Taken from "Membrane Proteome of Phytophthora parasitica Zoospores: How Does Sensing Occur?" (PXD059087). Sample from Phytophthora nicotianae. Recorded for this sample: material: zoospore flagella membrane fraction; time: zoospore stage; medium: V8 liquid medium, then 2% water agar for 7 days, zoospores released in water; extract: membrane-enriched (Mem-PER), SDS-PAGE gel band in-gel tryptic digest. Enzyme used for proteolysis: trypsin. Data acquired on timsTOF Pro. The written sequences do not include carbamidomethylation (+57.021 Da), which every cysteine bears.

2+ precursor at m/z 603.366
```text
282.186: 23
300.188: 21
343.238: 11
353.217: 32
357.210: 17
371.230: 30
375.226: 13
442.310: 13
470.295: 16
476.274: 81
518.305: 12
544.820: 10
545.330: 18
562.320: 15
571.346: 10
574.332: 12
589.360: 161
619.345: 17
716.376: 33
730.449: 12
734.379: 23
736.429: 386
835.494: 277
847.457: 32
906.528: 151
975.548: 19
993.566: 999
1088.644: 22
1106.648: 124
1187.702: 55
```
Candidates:
1. VLSAVFITDLK | 0.99
Modified residues: none; Formula: C57H96N12O16; Share of listed intensity explained: 91%; Bonds covered: 8 of 10; Observed mass: 1204.717 Da
Fragment matches:
- y(3), 375.226
- y(4), 476.274
- y(5), 589.360
- y(6), 736.429
- y(7), 835.494
- y(8), 906.528
- y(9), 993.566
- y(10), 1106.648
- b(3), 300.188
- b(4), 371.230
- b(5), 470.295
- b(7), 730.449
- y(3)-H2O, 357.210
- y(5)-H2O, 571.346
- y(9)-H2O, 975.548
- y(10)-H2O, 1088.644
- y(10)-H2O 2+, 544.820
- b(3)-H2O, 282.186
- b(4)-H2O, 353.217